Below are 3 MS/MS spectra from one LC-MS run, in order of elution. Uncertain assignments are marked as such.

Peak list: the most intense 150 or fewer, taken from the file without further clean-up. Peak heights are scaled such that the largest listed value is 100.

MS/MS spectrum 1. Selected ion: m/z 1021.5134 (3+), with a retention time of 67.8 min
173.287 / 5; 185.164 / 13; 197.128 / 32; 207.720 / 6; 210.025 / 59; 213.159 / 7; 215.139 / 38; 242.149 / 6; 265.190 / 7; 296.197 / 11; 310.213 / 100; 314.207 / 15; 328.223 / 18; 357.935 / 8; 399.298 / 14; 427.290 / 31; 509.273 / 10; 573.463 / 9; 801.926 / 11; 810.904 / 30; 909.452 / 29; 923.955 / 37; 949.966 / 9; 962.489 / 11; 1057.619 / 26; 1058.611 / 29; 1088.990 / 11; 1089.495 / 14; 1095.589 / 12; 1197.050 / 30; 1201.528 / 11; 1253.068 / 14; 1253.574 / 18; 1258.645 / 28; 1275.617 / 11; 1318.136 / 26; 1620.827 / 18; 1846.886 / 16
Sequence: LTLVLQTDDTNPEPHQHLGFSAHYQAK selected as M+2
Estimated confidence: 0.90
Modified residues: none
Precursor neutral mass: 3061.518 Da (M+2 peak)
Residues whose order the peaks leave open: L1-T2, L5-Q6, T7-D8, D9-N11, P12-E13, P14-Q16, H17-H23, Y24-K27
Annotated peaks: 185.164 internal LV-CO | 197.128 b2-H2O | 213.159 internal LV | 215.139 b2 | 242.149 internal LQ | 296.197 internal TLV-H2O | 310.213 b3-H2O | 314.207 internal TLV | 328.223 b3 | 399.298 a4 | 427.290 b4 | 509.273 y4 | 810.904 y14²⁺ | 923.955 y16²⁺ | 1088.990 y19²⁺ | 1089.495 y19²⁺+i | 1197.050 y21²⁺ | 1258.645 y11 | 1620.827 y14 | 1846.886 y16

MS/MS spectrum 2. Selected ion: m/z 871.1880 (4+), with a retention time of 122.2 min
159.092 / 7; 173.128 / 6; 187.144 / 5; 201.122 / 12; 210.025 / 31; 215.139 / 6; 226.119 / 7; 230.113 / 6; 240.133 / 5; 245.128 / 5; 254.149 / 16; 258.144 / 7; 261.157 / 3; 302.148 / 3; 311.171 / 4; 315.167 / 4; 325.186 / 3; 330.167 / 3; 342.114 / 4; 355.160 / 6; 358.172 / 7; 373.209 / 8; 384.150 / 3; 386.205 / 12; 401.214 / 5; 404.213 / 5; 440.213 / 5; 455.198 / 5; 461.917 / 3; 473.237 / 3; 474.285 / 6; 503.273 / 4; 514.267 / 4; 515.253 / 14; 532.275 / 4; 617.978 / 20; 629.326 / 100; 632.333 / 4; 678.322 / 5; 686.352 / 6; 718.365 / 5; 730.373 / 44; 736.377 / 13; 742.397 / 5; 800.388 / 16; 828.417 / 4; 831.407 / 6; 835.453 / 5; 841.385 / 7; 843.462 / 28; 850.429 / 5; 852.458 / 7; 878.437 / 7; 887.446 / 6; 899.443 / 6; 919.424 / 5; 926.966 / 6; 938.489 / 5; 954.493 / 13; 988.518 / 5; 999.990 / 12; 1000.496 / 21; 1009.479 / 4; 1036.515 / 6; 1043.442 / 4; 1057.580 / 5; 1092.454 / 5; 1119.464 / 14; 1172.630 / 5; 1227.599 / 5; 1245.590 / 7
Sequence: ASITQQLDNGFSLETTLDNKMDTLLTPQEQK selected as M+2
Estimated confidence: 0.65
Other candidates: ASITQQLDN[Deamidated]GFSLETTLDNKMDTLLTPQEQK selected as M+1 0.20; ASITQQLDNGFSLETTLDN[Deamidated]KMDTLLTPQEQK selected as M+1 0.05
Either deamidation, or the instrument picked a heavier isotope.
Protein: Apolipoprotein B-100 isoform X1 (apobb.1, A0A1S3M8X5)
Precursor neutral mass: 3480.723 Da (M+2 peak)
Annotated peaks under the best match: 173.128 internal SI-CO | 187.144 internal IT-CO | 201.122 internal SI | 215.139 internal IT | 226.119 internal PQ | 230.113 internal TQ | 254.149 b3-H2O | 258.144 y2-NH3 | 315.167 y5²⁺ | 330.167 internal SLE | 355.160 internal PQE | 358.172 internal TQQ | 373.209 b4 | 386.205 y3-H2O | 404.213 y3 | 514.267 y4-H2O | 515.253 y4-NH3 | 532.275 y4 | 629.326 b6 | 730.373 y6 | 742.397 b7 | 843.462 y7 | 878.437 y15-H2O²⁺ | 887.446 y15²⁺ | 988.518 y17²⁺ | 1036.515 y27³⁺ | 1057.580 y9 | 1172.630 y10 | 1245.590 b12-NH3

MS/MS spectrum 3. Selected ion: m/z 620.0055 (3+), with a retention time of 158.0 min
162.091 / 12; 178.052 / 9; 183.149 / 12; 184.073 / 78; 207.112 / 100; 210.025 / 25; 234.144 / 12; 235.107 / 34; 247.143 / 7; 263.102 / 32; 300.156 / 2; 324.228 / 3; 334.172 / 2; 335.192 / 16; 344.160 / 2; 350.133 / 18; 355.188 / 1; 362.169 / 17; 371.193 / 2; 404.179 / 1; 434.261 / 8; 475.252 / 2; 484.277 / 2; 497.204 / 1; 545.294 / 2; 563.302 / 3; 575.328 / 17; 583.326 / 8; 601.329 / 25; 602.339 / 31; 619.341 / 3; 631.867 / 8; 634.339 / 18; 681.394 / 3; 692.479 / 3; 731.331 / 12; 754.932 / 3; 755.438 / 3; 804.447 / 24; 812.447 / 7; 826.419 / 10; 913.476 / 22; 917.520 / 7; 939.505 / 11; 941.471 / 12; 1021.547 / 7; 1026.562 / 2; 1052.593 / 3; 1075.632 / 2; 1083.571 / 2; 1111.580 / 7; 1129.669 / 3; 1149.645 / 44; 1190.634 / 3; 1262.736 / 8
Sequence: unknown
Precursor neutral mass: 1856.995 Da

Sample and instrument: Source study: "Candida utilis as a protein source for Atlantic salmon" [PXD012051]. Organism: Salmo salar. Plasma diluted to 40 µg protein, in-solution trypsin digestion, ZipTip C18 cleanup; nanoLC on 50 cm Acclaim PepMap C18 coupled to Q Exactive, DDA top-10 HCD, label-free MS1 quantification with MaxQuant. The sample: material: blood plasma. Protease for the digest: trypsin. These spectra were measured on Q Exactive.